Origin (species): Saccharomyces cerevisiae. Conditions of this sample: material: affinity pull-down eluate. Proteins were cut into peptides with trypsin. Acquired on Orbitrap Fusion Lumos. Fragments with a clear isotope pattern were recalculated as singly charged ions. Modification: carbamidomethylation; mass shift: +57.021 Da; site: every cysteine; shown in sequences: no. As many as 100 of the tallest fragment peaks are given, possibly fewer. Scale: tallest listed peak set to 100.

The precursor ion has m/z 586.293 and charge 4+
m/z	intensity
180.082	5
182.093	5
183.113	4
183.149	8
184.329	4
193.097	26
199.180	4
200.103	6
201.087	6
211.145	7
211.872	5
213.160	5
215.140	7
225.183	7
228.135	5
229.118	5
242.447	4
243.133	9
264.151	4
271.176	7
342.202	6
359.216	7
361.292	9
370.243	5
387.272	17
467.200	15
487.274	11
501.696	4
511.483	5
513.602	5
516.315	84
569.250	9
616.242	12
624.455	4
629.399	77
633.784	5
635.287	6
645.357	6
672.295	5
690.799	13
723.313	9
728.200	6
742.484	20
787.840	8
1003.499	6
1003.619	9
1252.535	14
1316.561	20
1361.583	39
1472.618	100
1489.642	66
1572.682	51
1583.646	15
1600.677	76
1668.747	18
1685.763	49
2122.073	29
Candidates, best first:
* GYDNQVIMNASLQQLIEVLR with a calcium ion in place of two protons (+37.947 Da) (unlocalised), probability 0.40
Explained peaks: 1472.618 b13; 516.315 y4; 629.399 y5; 1600.677 b14; 1572.682 a14; 2122.073 y18; 193.097 a2; 742.484 y6; 387.272 y3; 1583.646 b14-NH3; 243.133 internal-IE; 271.176 y2-NH3; 215.140 internal-IE-CO; 342.202 internal-IEV; 229.118 internal-EV; 228.135 internal-QV; 213.160 internal-VI; 370.243 y3-NH3